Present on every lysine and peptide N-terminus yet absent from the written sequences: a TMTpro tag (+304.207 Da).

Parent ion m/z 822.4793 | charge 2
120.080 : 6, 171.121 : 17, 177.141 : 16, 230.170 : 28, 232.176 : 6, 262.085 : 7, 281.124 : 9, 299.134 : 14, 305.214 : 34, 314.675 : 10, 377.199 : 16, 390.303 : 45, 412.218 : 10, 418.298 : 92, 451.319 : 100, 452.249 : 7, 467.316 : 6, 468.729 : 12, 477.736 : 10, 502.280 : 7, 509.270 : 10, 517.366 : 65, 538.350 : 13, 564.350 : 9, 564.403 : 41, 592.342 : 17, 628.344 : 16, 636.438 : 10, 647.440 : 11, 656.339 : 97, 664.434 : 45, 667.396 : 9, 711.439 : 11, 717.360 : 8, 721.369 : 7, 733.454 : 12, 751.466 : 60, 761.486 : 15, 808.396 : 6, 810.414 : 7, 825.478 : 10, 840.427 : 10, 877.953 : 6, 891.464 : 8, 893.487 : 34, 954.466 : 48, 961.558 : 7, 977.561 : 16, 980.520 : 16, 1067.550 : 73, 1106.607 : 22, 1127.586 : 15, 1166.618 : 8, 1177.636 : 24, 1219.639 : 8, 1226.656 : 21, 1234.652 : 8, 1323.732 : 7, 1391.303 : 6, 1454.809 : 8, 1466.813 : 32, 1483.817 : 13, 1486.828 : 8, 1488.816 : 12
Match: unassigned
Measured neutral mass: 1642.944 Da

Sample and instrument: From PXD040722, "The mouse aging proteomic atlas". The material is from Mus musculus. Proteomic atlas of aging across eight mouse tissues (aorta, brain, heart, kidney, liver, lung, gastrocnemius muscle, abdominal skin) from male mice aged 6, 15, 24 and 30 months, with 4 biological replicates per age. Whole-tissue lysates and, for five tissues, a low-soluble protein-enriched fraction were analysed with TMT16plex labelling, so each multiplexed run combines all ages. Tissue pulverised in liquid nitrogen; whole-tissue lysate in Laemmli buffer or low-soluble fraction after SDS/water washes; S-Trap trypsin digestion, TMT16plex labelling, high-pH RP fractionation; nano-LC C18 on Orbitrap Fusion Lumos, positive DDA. Experimental condition: strain: C57BL/6J; genotype: wild type; mixed in run: ages 6, 15, 24 and 30 months. enzyme=trypsin. The instrument in this experiment was Orbitrap Fusion Lumos.